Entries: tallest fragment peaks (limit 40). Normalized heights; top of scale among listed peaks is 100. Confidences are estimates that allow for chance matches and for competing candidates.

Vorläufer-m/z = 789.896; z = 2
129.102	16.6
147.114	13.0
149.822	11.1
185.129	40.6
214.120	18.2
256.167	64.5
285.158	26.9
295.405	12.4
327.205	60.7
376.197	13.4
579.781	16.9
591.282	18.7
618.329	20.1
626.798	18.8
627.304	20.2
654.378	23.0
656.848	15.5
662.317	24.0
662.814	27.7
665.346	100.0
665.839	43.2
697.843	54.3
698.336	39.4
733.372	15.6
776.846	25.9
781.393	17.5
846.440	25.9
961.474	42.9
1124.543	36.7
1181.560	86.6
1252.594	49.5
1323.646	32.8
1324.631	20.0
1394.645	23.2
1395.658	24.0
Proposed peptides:
  ALAAAGYDVEKNNSR (0.99)
Molecular formula: C66H107N21O24 | Share of listed intensity explained: 65% | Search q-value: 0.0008 | Neutral mass: 1577.777 Da | Order not fixed by the main ion series: A1-L2, V9-E10, K11-N12, N13-R15
Matched peaks:
129.102	16.6 <unknown>
147.114	13.0 <unknown>
149.822	11.1 <unknown>
185.129	40.6 <b2>
214.120	18.2 <internal-AAA>
256.167	64.5 <b3>
285.158	26.9 <unknown>
295.405	12.4 <unknown>
327.205	60.7 <b4>
376.197	13.4 <y3>
579.781	16.9 <unknown>
591.282	18.7 <y10++>
618.329	20.1 <b7>
626.798	18.8 <y11++>
627.304	20.2 <y11++ isotope>
654.378	23.0 <unknown>
656.848	15.5 <unknown>
662.317	24.0 <y12++>
662.814	27.7 <y12++ isotope>
665.346	100.0 <unknown>
665.839	43.2 <unknown>
697.843	54.3 <y13++>
698.336	39.4 <unknown>
733.372	15.6 <unknown>
776.846	25.9 <unknown>
781.393	17.5 <p-NH3++>
846.440	25.9 <y7>
961.474	42.9 <b10>
1124.543	36.7 <y9>
1181.560	86.6 <y10>
1252.594	49.5 <y11>
1323.646	32.8 <y12>
1324.631	20.0 <unknown>
1394.645	23.2 <y13>
1395.658	24.0 <y13 isotope>

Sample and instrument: The biological material was derived from Homo sapiens. Experimental condition: strain: HepG2; material: cell lysate; extract: biotinylated RNA probe streptavidin pull-down; fraction: gel band 07. For digestion, trypsin was used. The measurements were made on Orbitrap Fusion Lumos.